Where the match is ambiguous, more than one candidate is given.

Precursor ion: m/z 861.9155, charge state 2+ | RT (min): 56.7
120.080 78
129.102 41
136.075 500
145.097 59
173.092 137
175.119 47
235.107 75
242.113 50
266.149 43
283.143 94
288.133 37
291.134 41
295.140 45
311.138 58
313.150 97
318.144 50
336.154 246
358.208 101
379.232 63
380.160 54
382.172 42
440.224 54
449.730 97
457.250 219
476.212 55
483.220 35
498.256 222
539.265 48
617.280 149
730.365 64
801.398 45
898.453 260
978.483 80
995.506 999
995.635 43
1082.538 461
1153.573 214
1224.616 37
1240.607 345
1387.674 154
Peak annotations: 120.080: imm(F); 136.075: imm(Y); 145.097: a2; 173.092: b2; 175.119: y1; 235.107: int. AY; 266.149: int. PPA; 283.143: int. YF-CO; 311.138: int. YF; 318.144: b3-H2O; 336.154: b3; 379.232: int. PPAL; 382.172: int. AYF; 440.224: y4-NH3; 449.730: y8++; 457.250: y4; 483.220: b4; 498.256: y9++; 539.265: int. PPALC(+57.02); 617.280: y5; 730.365: y6; 801.398: y7; 898.453: y8; 978.483: y9-NH3; 995.506: y9; 1082.538: y10; 1153.573: y11; 1240.607: y12; 1387.674: y13
First choice: TAYFSASPPALC(+57.02)PQGR
P(correct): 99%
Molecular formula: C76H115N21O23S
Backbone bonds with an ion: 12 of 15
Protein: 5'-3' exonuclease PLD4 (PLD4, Q96BZ4)
Protein positions: 302-317
Observed mass: 1721.816 Da
Order not fixed by the main ion series: T1-A2, P13-G15

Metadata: The biological material was derived from Homo sapiens. Experimental condition: clinical group: histologically normal; time: adult; material: B cells; extract: basic reversed-phase peptide fractionation; method: basic reversed-phase fractionation, LTQ Orbitrap Elite; fraction: 15. Fragmentation method: HCD.